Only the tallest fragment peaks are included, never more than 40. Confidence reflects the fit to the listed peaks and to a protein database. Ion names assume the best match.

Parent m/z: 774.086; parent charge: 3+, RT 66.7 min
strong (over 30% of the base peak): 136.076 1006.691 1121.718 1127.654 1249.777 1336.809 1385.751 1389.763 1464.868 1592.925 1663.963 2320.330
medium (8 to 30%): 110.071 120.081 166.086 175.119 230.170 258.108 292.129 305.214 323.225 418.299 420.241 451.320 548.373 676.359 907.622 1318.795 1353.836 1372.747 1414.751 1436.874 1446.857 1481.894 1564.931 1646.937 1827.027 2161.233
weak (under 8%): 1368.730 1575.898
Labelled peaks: 166.086 is y(1)+ +F, 907.622 is b(3)+ +[TMTpro]-K[TMTpro]GI, 1006.691 is b(4)+ +V, 1121.718 is b(5)+ +D, 1249.777 is b(6)+ +Q, 1336.809 is b(7)+ +S, 1464.868 is b(8)+ +Q, 1592.925 is b(9)+ +Q, 1663.963 is b(10)+ +A, 1827.027 is b(11)+ +Y, 1318.795 is b(7)-H2O+, 1446.857 is b(8)-H2O+, 1575.898 is b(9)-NH3+, 1646.937 is b(10)-NH3+, 1436.874 is a(8)+, 1564.931 is a(9)+, 258.108 is int. QE, 292.129 is int. YQ, 120.081 is F immonium, 136.076 is Y immonium, 305.214 is intact tag
Assignment: [TMTpro]-K[TMTpro]GIVDQSQQAYQEAF
Conf.: very high
Modified residues: a TMTpro tag on the N-terminus and a TMTpro tag on K1; Matched intensity: 56%; Backbone bonds with an ion: 10 of 14; Protein's organism: Rattus norvegicus; Precursor neutral mass: 2319.236 Da; Specificity: one end was not made by the enzyme

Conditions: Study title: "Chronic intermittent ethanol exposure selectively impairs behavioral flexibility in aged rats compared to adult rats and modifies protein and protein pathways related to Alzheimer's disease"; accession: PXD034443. In terms of species, the sample is from Rattus norvegicus. Experimental condition: material: hippocampus; time: aged (70 weeks old at start); tmt mix: ethanol gavage and water gavage rats; fraction: 3. The digest was prepared with trypsin. The mass spectrometer was Q Exactive HF.